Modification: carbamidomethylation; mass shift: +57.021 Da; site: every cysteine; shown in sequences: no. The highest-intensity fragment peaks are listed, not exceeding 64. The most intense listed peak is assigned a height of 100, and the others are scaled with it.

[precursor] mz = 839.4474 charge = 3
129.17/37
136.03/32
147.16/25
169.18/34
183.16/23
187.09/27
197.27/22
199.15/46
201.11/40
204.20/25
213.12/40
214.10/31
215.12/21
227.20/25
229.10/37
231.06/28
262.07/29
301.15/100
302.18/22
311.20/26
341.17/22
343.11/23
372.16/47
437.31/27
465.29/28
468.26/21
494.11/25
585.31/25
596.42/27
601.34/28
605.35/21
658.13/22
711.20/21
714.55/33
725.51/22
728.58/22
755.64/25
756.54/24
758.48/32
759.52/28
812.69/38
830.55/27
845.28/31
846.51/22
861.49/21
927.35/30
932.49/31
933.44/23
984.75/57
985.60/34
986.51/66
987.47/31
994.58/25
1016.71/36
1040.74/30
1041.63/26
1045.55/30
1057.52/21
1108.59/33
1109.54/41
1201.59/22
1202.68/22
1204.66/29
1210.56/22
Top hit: SIGATLTDVDDLIFKLAYYEIR
Conf.: 90%
PTMs: none
Calculated monoisotopic mass: 2515.3210 Da
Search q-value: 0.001
From protein: Intermembrane lipid transfer protein VPS13C (VPS13C, Q709C8)
Protein positions: 3367-3388
Organism: Homo sapiens
Neutral mass: 2515.320 Da
Order not fixed by the main ion series: S1-I2, G3-L12, F14-K15, L16-A17, Y18-R22
Fragment assignments: 136.03 immonium Y | 183.16 b2-18 | 201.11 b2 | 311.20 b4-18 | 372.16 y5^2 | 601.34 b12^2 | 658.13 b13^2 | 927.35 y7 | 1201.59 b12

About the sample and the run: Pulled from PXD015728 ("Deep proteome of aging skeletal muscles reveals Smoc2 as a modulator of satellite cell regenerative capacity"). The sample derives from Homo sapiens. Enzymatic digestion was performed using trypsin. MS/MS acquired on Orbitrap Fusion Lumos. Fragment m/z values are accurate only to about 0.5.